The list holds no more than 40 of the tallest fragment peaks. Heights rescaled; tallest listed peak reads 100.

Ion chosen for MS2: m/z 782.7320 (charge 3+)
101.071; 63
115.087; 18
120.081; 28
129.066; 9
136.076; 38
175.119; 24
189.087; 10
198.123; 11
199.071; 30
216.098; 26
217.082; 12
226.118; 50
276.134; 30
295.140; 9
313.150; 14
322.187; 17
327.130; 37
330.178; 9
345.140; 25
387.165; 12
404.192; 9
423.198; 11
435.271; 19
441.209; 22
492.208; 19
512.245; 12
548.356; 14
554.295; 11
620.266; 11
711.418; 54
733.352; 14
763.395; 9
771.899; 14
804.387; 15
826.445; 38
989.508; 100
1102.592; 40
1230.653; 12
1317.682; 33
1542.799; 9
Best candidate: DTQFQIAPQSQIYDYILFR - secure, 99%
Modifications: none
Formula: C109H160N26O32
Backbone bonds with an ion: 16 of 18
Protein: Trailer hitch, isoform H (tral, M9PF20)
Precursor neutral mass: 2345.174 Da
Order not shown by the fragments: D1-T2, P8-Q9
Fragment ions: 101.071 -> imm(Q) | 120.081 -> imm(F) | 136.076 -> imm(Y) | 175.119 -> y_1 | 189.087 -> a_2 | 198.123 -> int. PQ-CO | 199.071 -> b_2-H2O | 216.098 -> int. QS | 217.082 -> b_2 | 226.118 -> int. PQ | 276.134 -> int. QF | 295.140 -> int. PQS-H2O | 313.150 -> int. PQS | 322.187 -> y_2 | 327.130 -> b_3-H2O | 345.140 -> b_3 | 404.192 -> int. QFQ | 435.271 -> y_3 | 441.209 -> int. PQSQ | 492.208 -> b_4 | 548.356 -> y_4 | 554.295 -> int. PQSQI | 620.266 -> b_5 | 711.418 -> y_5 | 733.352 -> b_6 | 763.395 -> y_12-NH3²⁺ | 771.899 -> y_12²⁺ | 804.387 -> b_7 | 826.445 -> y_6 | 989.508 -> y_7 | 1102.592 -> y_8 | 1230.653 -> y_9 | 1317.682 -> y_10 | 1542.799 -> y_12

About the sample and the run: Organism of origin: Drosophila melanogaster. Peptides were produced with trypsin as the protease. Mass spectrometer Q Exactive, fragmentation HCD.